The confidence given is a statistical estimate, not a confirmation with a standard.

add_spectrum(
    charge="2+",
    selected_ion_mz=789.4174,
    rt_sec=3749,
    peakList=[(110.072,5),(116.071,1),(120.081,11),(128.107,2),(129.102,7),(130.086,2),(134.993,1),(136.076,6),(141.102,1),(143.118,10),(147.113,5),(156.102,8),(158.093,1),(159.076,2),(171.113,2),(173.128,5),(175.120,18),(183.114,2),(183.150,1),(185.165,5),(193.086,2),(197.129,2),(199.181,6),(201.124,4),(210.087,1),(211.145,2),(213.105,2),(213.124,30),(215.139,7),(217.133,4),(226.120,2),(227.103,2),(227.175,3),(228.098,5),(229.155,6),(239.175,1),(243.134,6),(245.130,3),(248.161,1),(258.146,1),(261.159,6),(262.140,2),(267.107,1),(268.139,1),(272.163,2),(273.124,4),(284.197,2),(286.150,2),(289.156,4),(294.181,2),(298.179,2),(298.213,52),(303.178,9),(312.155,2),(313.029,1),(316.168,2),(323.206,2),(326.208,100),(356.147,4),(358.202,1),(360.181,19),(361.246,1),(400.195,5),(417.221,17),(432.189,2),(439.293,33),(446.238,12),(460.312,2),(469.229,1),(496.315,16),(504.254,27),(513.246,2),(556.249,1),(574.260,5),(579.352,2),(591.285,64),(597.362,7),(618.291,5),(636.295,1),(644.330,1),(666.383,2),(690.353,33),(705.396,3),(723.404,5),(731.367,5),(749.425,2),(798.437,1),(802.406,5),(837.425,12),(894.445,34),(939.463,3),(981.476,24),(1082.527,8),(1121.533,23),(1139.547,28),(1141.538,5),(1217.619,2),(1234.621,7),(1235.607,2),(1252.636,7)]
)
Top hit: [+42.0106]-LGLLGTSGFVSSNQR (firm, 99%)
Modifications: acetylation on the N-terminus; Elemental formula: C68H112N20O23; Precursor mass error: -0.4 ppm; Intensity explained: 75%
Annotation: 175.120 = y1; 303.178 = y2; 417.221 = y3; 504.254 = y4; 591.285 = y5; 690.353 = y6; 837.425 = y7; 894.445 = y8; 981.476 = y9; 1082.527 = y10; 1139.547 = y11; 1252.636 = y12; 156.102 = b1; 213.124 = b2; 326.208 = b3; 439.293 = b4; 496.315 = b5; 597.362 = b6; 158.093 = y1-NH3; 286.150 = y2-NH3; 400.195 = y3-NH3; 574.260 = y5-NH3; 1121.533 = y11-H2O; 1234.621 = y12-H2O; 1235.607 = y12-NH3; 579.352 = b6-H2O; 666.383 = b7-H2O; 723.404 = b8-H2O; 128.107 = a1; 298.213 = a3; 143.118 = GL-CO internal; 159.076 = GT internal; 171.113 = GL internal; 199.181 = LL-CO internal; 227.175 = LL internal; 272.163 = LGT internal; 284.197 = GLL internal; 120.081 = immonium F

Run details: The sample was prepared from Homo sapiens. The proteins had been digested by trypsin. Fragmentation: HCD.